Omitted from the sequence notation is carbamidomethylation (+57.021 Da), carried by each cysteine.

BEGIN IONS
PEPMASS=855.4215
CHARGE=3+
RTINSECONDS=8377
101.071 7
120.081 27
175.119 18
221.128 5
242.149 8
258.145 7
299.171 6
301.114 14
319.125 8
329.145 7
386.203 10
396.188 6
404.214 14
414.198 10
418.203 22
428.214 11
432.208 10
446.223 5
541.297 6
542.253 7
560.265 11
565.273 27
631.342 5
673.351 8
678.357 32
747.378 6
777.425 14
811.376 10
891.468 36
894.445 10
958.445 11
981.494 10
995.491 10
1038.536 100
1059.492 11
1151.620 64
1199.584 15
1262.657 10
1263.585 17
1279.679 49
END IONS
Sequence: STGTVIWDSQLLGFTFNDM(+15.99)FIR 90%
Formula: C117H174N28O35S | Theoretical neutral mass: 2563.2417 Da | Mass error: +0.4 ppm | Share of listed intensity explained: 27% | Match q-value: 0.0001 | Source protein: Sucrase-isomaltase, intestinal (Mgam, A0A571BF69) | Location: 1969-1990 | Protein's organism: Mus musculus | Neutral mass: 2563.243 Da
What each peak is: 120.081 is immonium F | 175.119 is y(1) | 1263.585 is y(10) | 1199.584 is y(10)-CH4SO | 428.214 is b(5)-H2O | 958.445 is y(7) | 1059.492 is y(8) | 811.376 is y(6) | 894.445 is y(7)-CH4SO | 995.491 is y(8)-CH4SO | 258.145 is GTV internal | 101.071 is immonium Q | 329.145 is b(4)-H2O | 747.378 is y(6)-CH4SO | 541.297 is b(6)-H2O | 446.223 is b(5)

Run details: Source organism: Mus musculus. Protein digestion was performed with trypsin.